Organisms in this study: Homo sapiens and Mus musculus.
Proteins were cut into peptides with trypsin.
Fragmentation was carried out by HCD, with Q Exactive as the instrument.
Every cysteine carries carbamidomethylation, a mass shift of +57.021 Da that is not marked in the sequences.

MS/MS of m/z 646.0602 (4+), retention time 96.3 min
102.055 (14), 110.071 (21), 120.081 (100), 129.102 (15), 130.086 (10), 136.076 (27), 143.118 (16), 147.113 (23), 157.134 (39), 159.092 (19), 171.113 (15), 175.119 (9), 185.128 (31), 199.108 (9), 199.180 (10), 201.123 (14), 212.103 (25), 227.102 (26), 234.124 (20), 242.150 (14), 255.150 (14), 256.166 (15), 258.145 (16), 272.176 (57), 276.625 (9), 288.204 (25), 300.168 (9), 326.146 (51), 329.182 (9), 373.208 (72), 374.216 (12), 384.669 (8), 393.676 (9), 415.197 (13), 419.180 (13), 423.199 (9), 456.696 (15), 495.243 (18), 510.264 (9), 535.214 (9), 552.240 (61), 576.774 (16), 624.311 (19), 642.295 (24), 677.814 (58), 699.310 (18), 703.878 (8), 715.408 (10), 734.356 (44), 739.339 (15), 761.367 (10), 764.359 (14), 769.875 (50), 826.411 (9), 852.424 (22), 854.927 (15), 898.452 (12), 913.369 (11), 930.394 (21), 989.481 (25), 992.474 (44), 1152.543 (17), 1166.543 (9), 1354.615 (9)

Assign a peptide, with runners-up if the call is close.
1) PNNPEFSSGLAIAMYHLDNHPEK | 99%

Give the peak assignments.
102.055 [immonium E]; 110.071 [immonium H]; 120.081 [immonium F]; 129.102 [y1-H2O]; 130.086 [y1-NH3]; 136.076 [immonium Y]; 143.118 [internal GL-CO]; 147.113 [y1]; 157.134 [internal LA-CO]; 171.113 [internal GL]; 185.128 [internal LA]; 199.108 [internal PE-CO]; 212.103 [b2]; 227.102 [internal PE]; 242.150 [internal GLA]; 256.166 [internal AIA]; 258.145 [y2-H2O]; 326.146 [b3]; 329.182 [internal SGLA]; 373.208 [y3]; 423.199 [b4]; 495.243 [y8²⁺]; 510.264 [y4]; 535.214 [b5-NH3]; 552.240 [b5]; 576.774 [y9²⁺]; 624.311 [y5]; 642.295 [y10²⁺]; 677.814 [y11²⁺]; 699.310 [b6]; 734.356 [y12²⁺]; 739.339 [y6]; 761.367 [y13-NH3²⁺]; 769.875 [y13²⁺]; 826.411 [y14²⁺]; 852.424 [y7]; 854.927 [y15²⁺]; 913.369 [b9-NH3]; 930.394 [b9]; 989.481 [y8]; 1152.543 [y9]; 1354.615 [y11]

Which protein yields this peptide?
Interferon-induced protein with tetratricopeptide repeats 3 (IFIT3, O14879, Homo sapiens), residues 167 to 189.

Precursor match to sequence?
Theory gives m/z 646.0590; the error is then +1.9 ppm.